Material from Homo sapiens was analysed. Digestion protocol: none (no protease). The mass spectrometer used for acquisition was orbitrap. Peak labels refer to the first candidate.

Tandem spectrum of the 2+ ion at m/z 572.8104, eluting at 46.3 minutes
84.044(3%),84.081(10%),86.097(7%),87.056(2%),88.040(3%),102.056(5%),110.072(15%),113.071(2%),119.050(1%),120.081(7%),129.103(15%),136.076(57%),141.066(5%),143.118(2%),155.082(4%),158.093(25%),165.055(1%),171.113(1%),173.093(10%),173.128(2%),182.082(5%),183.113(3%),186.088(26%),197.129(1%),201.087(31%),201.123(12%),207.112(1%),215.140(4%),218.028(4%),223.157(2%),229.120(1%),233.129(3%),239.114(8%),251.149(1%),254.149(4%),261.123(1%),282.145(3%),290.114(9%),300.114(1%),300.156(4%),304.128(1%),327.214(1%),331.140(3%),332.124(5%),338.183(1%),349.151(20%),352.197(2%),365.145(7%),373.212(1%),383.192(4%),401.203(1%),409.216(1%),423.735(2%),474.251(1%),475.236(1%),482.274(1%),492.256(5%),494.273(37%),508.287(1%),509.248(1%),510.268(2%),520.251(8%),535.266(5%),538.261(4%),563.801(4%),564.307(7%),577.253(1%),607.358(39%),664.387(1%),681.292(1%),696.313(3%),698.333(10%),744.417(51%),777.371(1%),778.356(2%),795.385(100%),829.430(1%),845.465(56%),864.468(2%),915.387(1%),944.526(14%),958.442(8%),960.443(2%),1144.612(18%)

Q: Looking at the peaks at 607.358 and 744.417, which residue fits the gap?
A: The distance between the peaks is 137.059, which fits the residue mass of histidine (H), 137.059.

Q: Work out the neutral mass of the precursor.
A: 1143.606 Da, obtained as 2 × (m/z − 1.00728).

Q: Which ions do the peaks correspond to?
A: 182.082 [y1], 494.273 [y4], 607.358 [y5], 744.417 [y6], 845.465 [y7], 944.526 [y8], 508.287 [y9²⁺], 201.087 [b2], 300.156 [b3], 401.203 [b4], 538.261 [b5], 864.468 [b8], 482.274 [b9²⁺], 282.145 [b3-H2O], 383.192 [b4-H2O], 520.251 [b5-H2O], 423.735 [b8-H2O²⁺], 102.056 [a1], 173.093 [a2], 510.268 [a5], 563.801 [p-H2O²⁺], 1144.612 [p], 143.118 [internal AV-CO], 171.113 [internal AV], 173.128 [internal VT-CO], 183.113 [internal VT-H2O], 201.123 [internal VT], 223.157 [internal HI-CO], 239.114 [internal TH], 251.149 [internal HI], 327.214 [internal IGR], 338.183 [internal VTH], 352.197 [internal THI], 409.216 [internal AVTH], 84.044 [E-H2O immonium], 86.097 [L/I immonium], 110.072 [H immonium], 136.076 [Y immonium]

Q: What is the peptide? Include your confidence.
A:
- EAVTHIGRVY	very strong, 99%

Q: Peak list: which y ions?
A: y1, y4, y5, y6, y7, y8 and y9.

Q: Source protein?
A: Eukaryotic translation initiation factor 4E (EIF4E, P06730), residues 174 to 183.